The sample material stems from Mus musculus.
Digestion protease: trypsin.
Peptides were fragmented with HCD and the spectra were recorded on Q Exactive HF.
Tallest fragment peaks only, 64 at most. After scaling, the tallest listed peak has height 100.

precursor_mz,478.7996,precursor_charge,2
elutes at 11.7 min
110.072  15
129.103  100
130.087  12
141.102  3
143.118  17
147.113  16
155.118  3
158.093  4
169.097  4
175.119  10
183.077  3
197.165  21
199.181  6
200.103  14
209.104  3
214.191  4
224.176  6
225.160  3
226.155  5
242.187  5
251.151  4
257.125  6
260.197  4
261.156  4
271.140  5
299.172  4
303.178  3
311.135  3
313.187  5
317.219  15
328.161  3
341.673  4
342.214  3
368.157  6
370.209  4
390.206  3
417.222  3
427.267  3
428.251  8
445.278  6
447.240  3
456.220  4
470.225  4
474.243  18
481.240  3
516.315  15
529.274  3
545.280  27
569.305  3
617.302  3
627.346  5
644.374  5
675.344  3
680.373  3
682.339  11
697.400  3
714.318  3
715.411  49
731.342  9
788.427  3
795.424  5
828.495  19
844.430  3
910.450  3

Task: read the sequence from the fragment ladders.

The 2+ precursor ion, m/z 478.7996, has neutral mass 955.585 Da.

We read the y series from the C-terminus, starting from water plus a proton (19.018):
y1 147.113: +128.095 = K
y2 260.197: +113.084 = L/I
y3 317.219: +57.022 = G
y4 445.278: +128.059 = Q
y5 516.315: +71.037 = A
y6 644.374: +128.059 = Q
y7 715.411: +71.037 = A
y8 828.495: +113.084 = L/I
Step from the final y ion to the whole peptide (MH+): 128.10 = K

b ladder (N-terminus first), start = proton (1.007):
b2 242.187: +241.180 = a gap, perhaps K + L/I
b 697.400: +455.213 = a gap (residues unknown)
Whole peptide (MH+, less water) minus the last b ion: 241.18 = a gap, perhaps K + L/I

The matched peptide reads KIAQAQGLK and has a calculated mass of 955.581 Da. The ladders do not distinguish L from I.

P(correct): 99%
Peak annotations:
129.103 y1-H2O
130.087 y1-NH3
147.113 y1
214.191 a2
224.176 b2-H2O
225.160 b2-NH3
242.187 b2
257.125 internal AQG
260.197 y2
271.140 internal AQA
299.172 internal QGL
313.187 internal IAQ
317.219 y3
328.161 internal QAQ
370.209 internal AQGL
427.267 y4-H2O
428.251 y4-NH3
445.278 y4
516.315 y5
627.346 y6-NH3
644.374 y6
680.373 b7-NH3
697.400 b7
715.411 y7
828.495 y8
Probably mixed in: AVPKEDIHAGGGGAR, 3+, precursor 478.92. Ions: y1 175.119, y3 303.178, y5 417.222, y6 474.243, y7 545.280, y8 682.339, y9 795.424, y10 910.450